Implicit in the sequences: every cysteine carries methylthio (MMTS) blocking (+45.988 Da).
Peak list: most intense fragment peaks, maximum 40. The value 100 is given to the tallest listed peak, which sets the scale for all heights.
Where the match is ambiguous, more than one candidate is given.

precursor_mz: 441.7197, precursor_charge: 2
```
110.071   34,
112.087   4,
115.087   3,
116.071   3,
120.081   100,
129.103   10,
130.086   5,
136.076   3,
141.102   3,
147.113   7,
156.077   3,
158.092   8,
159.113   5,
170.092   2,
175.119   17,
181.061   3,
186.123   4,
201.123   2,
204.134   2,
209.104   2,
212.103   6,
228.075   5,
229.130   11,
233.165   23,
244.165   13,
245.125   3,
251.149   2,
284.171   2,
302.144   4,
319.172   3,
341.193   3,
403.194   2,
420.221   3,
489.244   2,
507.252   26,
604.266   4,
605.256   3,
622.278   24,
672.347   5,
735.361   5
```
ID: FLDSTGSR
P(correct): 99%
Could also be: none close
Chemical formula: C37H59N11O14
Calculated monoisotopic mass: 881.4243 Da
Residues the ladder does not order: G6-S7
Peak assignments:
- y1, 175.119
- y3, 319.172
- y4, 420.221
- y5, 507.252
- y6, 622.278
- y7, 735.361
- y1-NH3, 158.092
- y2-NH3, 245.125
- y3-NH3, 302.144
- y4-NH3, 403.194
- y5-H2O, 489.244
- y6-H2O, 604.266
- y6-NH3, 605.256
- a2, 233.165
- imm. R-NH3, 112.087
- imm. F, 120.081

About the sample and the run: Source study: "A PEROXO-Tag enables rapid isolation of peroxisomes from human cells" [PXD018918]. Taxon: Homo sapiens. Sample details: strain: HEK293T; material: whole-cell lysate; extract: none (whole-cell digest); pool: Control-PEROXO and HA-PEROXO cells combined, high pH fractionated. Peptides were generated by digestion with trypsin. The data come from Q Exactive HF-X.